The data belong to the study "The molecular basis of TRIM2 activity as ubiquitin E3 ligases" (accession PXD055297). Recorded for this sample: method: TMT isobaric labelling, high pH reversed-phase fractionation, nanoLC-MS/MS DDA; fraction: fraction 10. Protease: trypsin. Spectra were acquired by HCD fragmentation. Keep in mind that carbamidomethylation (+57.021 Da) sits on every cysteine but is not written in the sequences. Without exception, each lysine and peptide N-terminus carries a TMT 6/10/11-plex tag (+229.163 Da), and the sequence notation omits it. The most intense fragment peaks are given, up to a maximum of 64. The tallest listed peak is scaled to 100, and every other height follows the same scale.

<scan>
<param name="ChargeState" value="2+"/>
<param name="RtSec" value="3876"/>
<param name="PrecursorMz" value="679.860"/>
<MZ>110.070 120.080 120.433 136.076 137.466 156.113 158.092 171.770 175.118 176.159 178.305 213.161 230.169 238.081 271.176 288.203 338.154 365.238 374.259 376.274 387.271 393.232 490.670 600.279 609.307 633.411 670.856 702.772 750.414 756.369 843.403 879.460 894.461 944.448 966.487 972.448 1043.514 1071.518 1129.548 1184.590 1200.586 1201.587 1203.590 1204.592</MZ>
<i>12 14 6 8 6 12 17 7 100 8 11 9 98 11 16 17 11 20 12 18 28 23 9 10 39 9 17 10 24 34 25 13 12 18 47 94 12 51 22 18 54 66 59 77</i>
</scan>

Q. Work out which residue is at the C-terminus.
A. Arginine (R).

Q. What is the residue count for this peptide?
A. Peptide length = 9 residues.

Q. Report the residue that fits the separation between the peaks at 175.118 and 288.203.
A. The spacing of 113.085 matches leucine or isoleucine (L/I), whose residue mass is 113.084.

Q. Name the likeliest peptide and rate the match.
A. YSEFSEVLR
Reliability: 99%

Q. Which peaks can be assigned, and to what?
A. imm(F) = 120.080; imm(Y) = 136.076; y1-NH3 = 158.092; y1 = 175.118; internal VL = 213.161; whole tag = 230.169; y2-NH3 = 271.176; y2 = 288.203; a1 = 365.238; y3 = 387.271; b1 = 393.232; b3 = 609.307; parent-H2O^2+ = 670.856; y6 = 750.414; b4 = 756.369; b5 = 843.403; y7 = 879.460; a6 = 944.448; y8 = 966.487; b6 = 972.448; b7 = 1071.518; b8 = 1184.590